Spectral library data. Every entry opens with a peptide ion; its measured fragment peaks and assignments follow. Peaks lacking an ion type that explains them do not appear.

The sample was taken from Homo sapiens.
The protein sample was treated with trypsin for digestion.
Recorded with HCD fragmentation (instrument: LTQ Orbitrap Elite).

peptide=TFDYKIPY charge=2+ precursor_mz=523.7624
120.081:22% immonium F
136.076:6% immonium Y
182.081:2% y1
221.129:100% a2
235.108:2% int FD-CO
249.123:9% b2
251.103:4% int DY-CO
263.103:4% int FD
279.100:2% int DY
279.134:44% y2
292.166:11% int YK
364.151:12% b3
392.217:5% y3
405.251:6% int YKI
407.193:15% int DYK
426.165:2% int FDY
499.220:2% a4
520.275:35% int DYKI
527.212:3% b4
554.261:4% int FDYK
683.373:2% y5
750.385:2% b6-H2O
768.395:7% b6
798.404:4% y6
Match confidence: firm

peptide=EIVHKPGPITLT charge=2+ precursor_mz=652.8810
102.055:8% a1
110.071:38% immonium H
215.139:100% a2
233.149:13% y2
243.134:45% b2
466.269:11% int PGPIT
477.283:13% b9-H2O²⁺
479.262:21% b4
482.286:9% y9²⁺
486.288:9% b9²⁺
522.814:16% y10-H2O²⁺
527.805:27% b10-H2O²⁺
531.823:11% y10²⁺
579.354:23% y11-H2O²⁺
589.351:9% b5-H2O
607.357:21% b5
643.881:8% p-H2O²⁺
698.407:36% y7
761.428:8% b7
826.500:22% y8
963.554:23% y9
1054.601:10% b10-H2O
1062.634:13% y10
1072.618:12% b10
Match confidence: firm